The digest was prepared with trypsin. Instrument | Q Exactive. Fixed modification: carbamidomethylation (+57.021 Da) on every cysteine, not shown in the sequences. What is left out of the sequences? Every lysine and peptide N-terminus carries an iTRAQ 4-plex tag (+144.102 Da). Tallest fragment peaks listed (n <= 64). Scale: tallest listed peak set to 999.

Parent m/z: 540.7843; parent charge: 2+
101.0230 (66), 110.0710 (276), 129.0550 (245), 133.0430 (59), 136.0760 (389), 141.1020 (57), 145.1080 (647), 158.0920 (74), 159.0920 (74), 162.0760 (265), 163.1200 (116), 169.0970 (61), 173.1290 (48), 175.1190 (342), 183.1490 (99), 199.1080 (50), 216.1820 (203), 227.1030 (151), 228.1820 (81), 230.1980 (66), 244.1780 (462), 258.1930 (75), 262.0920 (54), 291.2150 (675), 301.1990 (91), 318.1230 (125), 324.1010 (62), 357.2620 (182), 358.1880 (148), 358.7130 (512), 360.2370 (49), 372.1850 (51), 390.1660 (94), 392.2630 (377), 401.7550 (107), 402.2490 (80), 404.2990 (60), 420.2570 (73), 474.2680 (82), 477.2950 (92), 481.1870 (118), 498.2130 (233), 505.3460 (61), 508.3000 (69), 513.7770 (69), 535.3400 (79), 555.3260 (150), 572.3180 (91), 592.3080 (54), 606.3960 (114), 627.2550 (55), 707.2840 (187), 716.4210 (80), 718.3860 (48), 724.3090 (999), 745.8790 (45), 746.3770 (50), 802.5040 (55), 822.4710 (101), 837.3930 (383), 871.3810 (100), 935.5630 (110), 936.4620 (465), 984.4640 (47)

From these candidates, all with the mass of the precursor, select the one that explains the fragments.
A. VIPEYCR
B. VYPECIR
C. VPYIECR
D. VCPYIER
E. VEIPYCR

Candidate A: VIPEYCR.

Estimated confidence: almost certain
Identified fragments:
175.1190,y(1)
498.2130,y(3)
627.2550,y(4)
724.3090,y(5)
837.3930,y(6)
244.1780,b(1)
357.2620,b(2)
158.0920,y(1)-NH3
318.1230,y(2)-NH3
481.1870,y(3)-NH3
707.2840,y(5)-NH3
216.1820,a(1)
390.1660,PEY internal
133.0430,imm. C(cam)
136.0760,imm. Y
145.1080,tag ion